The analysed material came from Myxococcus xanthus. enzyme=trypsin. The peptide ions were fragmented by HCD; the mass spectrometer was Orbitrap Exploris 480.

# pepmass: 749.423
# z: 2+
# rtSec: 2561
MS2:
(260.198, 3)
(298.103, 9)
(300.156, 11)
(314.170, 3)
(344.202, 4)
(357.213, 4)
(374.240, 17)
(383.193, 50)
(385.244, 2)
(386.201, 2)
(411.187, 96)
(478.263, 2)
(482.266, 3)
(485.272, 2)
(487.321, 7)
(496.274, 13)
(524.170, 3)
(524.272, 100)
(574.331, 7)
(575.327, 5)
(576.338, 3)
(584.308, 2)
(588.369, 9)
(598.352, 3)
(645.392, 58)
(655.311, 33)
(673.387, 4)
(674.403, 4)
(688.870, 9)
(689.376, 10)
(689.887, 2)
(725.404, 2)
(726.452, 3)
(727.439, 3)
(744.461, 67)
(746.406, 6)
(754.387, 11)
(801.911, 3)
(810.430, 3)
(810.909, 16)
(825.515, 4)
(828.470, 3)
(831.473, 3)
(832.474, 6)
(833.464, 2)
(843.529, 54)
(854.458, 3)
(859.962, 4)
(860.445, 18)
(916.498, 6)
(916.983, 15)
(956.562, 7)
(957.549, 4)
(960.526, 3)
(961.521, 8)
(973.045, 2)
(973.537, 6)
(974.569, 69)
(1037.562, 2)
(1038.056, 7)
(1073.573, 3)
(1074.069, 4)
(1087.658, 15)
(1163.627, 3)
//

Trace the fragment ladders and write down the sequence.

The precursor has m/z 749.423 and charge 2+, which gives a neutral mass of 1496.831 Da.

The y ions, taken from the C-terminus, build up from water plus a proton (19.018):
y2 260.198: +241.180 = a gap (could be K + L/I, in either order)
y3 374.240: +114.042 = N
y4 487.321: +113.081 = L/I
y5 588.369: +101.048 = T
y6 645.392: +57.023 = G
y7 744.461: +99.069 = V
y8 843.529: +99.068 = V
y9 974.569: +131.040 = M
y10 1087.658: +113.089 = L/I
Remainder from the last y ion to MH+: 410.18 = an open gap

b-ion ladder, read starting at the N-terminus, from a single proton (1.007):
b ion 298.103: +297.096 = a gap (could be C(+57.02) + H, in either order)
b ion 411.187: +113.084 = L/I
b ion 524.272: +113.085 = L/I
b ion 655.311: +131.039 = M
b ion 754.387: +99.076 = V

These steps get as far as [297.096 Da]LLMVVGTLN[241.180 Da], leaving the gaps open. L is written for L/I.

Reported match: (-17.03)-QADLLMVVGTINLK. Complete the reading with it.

The gap of 297.096 is (-17.03)-QAD, calculated 297.096.
The gap of 241.180 is LK, calculated 241.179.
Whole peptide: calculated 1496.827 Da, measured 1496.831.

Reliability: 99%
Peaks accounted for: 260.20 = y2; 298.10 = b3; 300.16 = int ADL; 344.20 = int LMV; 357.21 = y3-NH3; 374.24 = y3; 383.19 = a4; 386.20 = int GTIN; 411.19 = b4; 487.32 = y4; 496.27 = a5; 524.27 = b5; 588.37 = y5; 645.39 = y6; 655.31 = b6; 726.45 = y7-H2O; 727.44 = y7-NH3; 744.46 = y7; 754.39 = b7; 825.52 = y8-H2O; 843.53 = y8; 956.56 = y9-H2O; 957.55 = y9-NH3; 974.57 = y9; 1087.66 = y10